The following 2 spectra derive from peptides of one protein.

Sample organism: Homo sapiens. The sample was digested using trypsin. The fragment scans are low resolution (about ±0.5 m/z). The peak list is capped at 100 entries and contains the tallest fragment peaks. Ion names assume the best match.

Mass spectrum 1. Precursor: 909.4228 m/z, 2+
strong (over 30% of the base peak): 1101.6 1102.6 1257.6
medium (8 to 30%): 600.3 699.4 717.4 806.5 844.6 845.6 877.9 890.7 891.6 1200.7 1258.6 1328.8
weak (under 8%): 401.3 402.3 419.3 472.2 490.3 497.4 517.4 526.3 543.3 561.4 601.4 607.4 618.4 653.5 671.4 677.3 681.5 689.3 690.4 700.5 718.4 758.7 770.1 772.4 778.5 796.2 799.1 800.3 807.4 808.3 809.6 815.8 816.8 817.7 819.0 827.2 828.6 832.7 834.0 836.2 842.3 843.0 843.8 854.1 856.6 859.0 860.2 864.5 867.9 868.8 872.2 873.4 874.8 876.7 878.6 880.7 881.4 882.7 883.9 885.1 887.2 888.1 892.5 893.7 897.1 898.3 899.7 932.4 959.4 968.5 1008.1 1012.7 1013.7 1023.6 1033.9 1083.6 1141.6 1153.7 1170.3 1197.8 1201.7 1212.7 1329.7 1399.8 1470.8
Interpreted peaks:
y(6) 677.3
y(7) 806.5
y(10) 1101.6
y(11) 1200.7
y(12) 1257.6
y(13) 1328.8
y(14) 1399.8
b(4) 419.3
b(5) 490.3
b(6) 561.4
b(7) 618.4
b(8) 717.4
b(11) 1012.7
b(12) 1141.6
y(10)-H2O 1083.6
b(4)-H2O 401.3
b(6)-H2O 543.3
b(7)-H2O 600.3
b(8)-H2O 699.4
b(7)-H2O iso1 601.4
b(8) iso1 718.4
y(7) iso1 807.4
y(10) iso1 1102.6
y(11) iso1 1201.7
y(12) iso1 1258.6
y(13) iso1 1329.7
Proposed sequence: SIM[Oxidation]AAAGVPVVEGYHGED (prob. 0.99)

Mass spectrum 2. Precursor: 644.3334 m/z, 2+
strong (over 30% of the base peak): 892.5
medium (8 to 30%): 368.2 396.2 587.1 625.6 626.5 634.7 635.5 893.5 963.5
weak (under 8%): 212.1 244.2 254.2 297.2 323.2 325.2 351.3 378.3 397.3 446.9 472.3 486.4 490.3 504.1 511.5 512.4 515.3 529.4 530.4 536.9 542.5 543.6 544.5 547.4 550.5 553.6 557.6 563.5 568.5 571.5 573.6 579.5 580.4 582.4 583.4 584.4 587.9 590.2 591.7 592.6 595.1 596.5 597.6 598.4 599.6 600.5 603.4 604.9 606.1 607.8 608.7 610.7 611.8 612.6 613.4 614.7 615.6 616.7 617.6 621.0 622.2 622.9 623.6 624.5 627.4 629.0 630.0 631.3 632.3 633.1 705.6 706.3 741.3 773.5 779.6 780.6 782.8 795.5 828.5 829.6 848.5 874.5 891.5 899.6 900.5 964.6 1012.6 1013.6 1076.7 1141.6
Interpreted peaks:
y(8) 892.5
y(9) 963.5
y(11) 2+ 587.1
b(4) 325.2
b(5) 396.2
b(11) 1012.6
b(12) 1141.6
y(8)-H2O 874.5
b(5)-H2O 378.3
a(4) 297.2
a(5) 368.2
b(5) iso1 397.3
y(8) iso1 893.5
y(9) iso1 964.6
b(11) iso1 1013.6
Proposed sequence: GGPLAPM[Oxidation]TGTIEK (prob. 0.98)

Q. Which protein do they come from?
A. Methylcrotonoyl-CoA carboxylase subunit alpha, mitochondrial (MCCC1, Q96RQ3).

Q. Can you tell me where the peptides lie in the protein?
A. SIMAAAGVPVVEGYHGED (168-185), GGPLAPMTGTIEK (647-659).

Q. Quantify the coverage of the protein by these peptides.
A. The peptides cover 31 of the 725 residues, i.e. 4%.